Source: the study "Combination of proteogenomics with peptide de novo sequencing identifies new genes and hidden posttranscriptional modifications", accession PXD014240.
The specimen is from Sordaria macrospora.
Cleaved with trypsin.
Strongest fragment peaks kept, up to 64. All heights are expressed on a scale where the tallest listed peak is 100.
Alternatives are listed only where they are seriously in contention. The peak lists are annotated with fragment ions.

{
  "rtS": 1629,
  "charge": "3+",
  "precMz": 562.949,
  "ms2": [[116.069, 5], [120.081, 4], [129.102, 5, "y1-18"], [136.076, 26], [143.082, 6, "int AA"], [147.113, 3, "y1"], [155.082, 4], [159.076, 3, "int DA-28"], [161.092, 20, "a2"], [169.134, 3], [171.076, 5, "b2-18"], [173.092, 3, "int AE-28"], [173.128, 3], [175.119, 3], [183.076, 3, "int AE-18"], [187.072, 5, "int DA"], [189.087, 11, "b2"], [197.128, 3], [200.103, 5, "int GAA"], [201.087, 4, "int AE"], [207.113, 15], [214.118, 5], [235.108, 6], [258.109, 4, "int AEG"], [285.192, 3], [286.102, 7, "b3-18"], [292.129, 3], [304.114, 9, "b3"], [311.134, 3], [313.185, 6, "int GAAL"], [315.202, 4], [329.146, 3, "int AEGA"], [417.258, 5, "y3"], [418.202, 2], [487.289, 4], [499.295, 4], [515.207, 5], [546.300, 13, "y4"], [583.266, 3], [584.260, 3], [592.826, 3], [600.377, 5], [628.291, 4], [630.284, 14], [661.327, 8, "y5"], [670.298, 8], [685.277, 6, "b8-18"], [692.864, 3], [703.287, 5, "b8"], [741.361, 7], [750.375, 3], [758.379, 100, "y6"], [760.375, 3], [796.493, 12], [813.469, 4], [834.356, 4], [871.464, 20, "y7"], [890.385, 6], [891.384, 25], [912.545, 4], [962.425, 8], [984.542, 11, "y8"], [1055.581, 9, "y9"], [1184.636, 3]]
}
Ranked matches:
* TSDAEGAALLPDENRK, probability 0.99
Elemental formula: C69H115N21O28 | Calculated mass: 1685.8220 Da | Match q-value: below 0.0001 | From protein: TATA-binding protein interacting (TIP20) domain-containing protein (SMACR_07972, A0A8S8ZMD9) | Residues the ladder does not order: T1-S2, A4-A7, N14-R15
Probably mixed in: YAGYSTC[Carbamidomethyl]FR, charge 2, m/z 562.75; its peaks: y1 175.119, b2 235.108, b3 292.129, y4 583.266, y5 670.298, y7 890.385